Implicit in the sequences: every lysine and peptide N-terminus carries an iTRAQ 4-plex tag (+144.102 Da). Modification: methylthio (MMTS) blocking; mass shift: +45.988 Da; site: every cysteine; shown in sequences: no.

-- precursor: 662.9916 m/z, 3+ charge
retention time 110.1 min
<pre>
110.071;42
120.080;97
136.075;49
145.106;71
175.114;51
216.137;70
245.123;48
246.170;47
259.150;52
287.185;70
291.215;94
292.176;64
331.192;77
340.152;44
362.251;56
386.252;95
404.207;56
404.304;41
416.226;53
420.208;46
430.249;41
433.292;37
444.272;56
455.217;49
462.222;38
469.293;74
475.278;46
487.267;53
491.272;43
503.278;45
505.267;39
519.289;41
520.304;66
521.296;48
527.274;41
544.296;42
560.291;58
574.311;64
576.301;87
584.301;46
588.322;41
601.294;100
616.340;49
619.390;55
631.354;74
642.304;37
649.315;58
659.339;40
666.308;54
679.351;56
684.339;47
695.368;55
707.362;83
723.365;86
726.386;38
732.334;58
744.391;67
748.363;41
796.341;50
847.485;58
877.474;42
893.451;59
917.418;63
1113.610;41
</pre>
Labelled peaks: {"404.207": "b2 +MQ", "503.278": "b3 +V", "560.291": "b4 +G", "707.362": "b5 +F", "877.474": "b7 +IG", "475.278": "a3", "120.080": "Imm-F"}
Putative IDs:
#1 MQVGFIGLGQM[+15.9949]GSGM[+15.9949]AAR - 85%
#2 anything else - 15%
Calculated monoisotopic mass: 1985.9607 Da
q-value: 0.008
From protein: NAD(P)-dependent oxidoreductase (DN052_07925, A0A2W1KPB3)
Location: 1-18
Precursor neutral mass: 1985.953 Da
Order not fixed by the main ion series: M1-Q2, I6-G7, L8-R18

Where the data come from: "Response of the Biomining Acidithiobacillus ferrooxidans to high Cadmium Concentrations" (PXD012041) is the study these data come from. The sample analysed here came from Acidithiobacillus ferrooxidans ATCC 53993. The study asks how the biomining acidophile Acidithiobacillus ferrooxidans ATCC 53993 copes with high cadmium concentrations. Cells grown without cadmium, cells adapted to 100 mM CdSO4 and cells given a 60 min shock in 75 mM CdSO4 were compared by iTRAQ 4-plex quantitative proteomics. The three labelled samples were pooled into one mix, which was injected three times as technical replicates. Experimental condition: strain: ATCC 53993; material: cells; itraq mix: control (114), adapted to 100 mM CdSO4 (115), 60 min shock in 75 mM CdSO4 (116). The digest was prepared with trypsin. These spectra were measured on TripleTOF 5600.